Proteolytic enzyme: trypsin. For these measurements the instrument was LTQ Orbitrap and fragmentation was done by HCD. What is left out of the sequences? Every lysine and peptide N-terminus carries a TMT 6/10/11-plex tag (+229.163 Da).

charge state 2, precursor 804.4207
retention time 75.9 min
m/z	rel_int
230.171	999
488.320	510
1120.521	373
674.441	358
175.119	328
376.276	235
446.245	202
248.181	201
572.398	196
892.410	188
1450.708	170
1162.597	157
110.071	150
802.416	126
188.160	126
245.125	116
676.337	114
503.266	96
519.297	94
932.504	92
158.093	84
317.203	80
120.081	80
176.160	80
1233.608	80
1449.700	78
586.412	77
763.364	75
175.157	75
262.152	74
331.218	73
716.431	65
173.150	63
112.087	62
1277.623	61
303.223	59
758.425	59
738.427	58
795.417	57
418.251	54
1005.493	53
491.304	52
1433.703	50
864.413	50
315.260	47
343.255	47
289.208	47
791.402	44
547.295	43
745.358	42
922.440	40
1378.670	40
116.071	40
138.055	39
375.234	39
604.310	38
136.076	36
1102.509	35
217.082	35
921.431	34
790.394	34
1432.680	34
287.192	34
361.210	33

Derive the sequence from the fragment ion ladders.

Precursor (2+) at m/z 804.4207: neutral mass 1606.827 Da.

Beginning at water plus a proton (19.018), read the y ions from the C-terminus:
y1 175.119: +156.101 = R
y2 262.152: +87.033 = S
y3 375.234: +113.082 = L/I
y4 488.320: +113.086 = L/I
y6 716.431: +228.111 = perhaps D + L/I, or E + V, or M + P (order unknown)
y8 932.504: +216.073 = perhaps D + T, or E + S (order unknown)
y10 1162.597: +230.093 = perhaps E + T, or M + V (order unknown)
y11 1277.623: +115.026 = D
Step from the last y ion to MH+: 330.21 = T with the terminal +229.16

Starting from a proton (1.007), the b series reads from the N-terminus:
b1 331.218: +330.211 = T with the terminal +229.16
b2 446.245: +115.027 = D
b3 547.295: +101.050 = T
b4 676.337: +129.042 = E
b5 763.364: +87.027 = S
b6 892.410: +129.046 = E
b7 1005.493: +113.083 = L/I
b8 1120.521: +115.028 = D
b9 1233.608: +113.087 = L/I
Subtract the last b ion from the whole peptide (MH+, less water): 356.22 = unidentified residues

Match = TDTESELDLISR, mass (calc.) = 1606.825 Da. Caveat: nothing in these steps tells L from I.

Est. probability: 0.99
Fragment assignments: imm R-17 = 112.087, y1-17 = 158.093, y1 = 175.119, int. DT = 217.082, intact tag = 230.171, y2-17 = 245.125, y2 = 262.152, a1 = 303.223, b1 = 331.218, y3 = 375.234, a2 = 418.251, b2 = 446.245, y4 = 488.320, a3 = 519.297, b3 = 547.295, b4 = 676.337, y6 = 716.431, b5-18 = 745.358, b5 = 763.364, prec-18^2 = 795.417, a6 = 864.413, b6 = 892.410, y8 = 932.504, b7 = 1005.493, b8-18 = 1102.509, b8 = 1120.521, y10 = 1162.597, b9 = 1233.608, y11 = 1277.623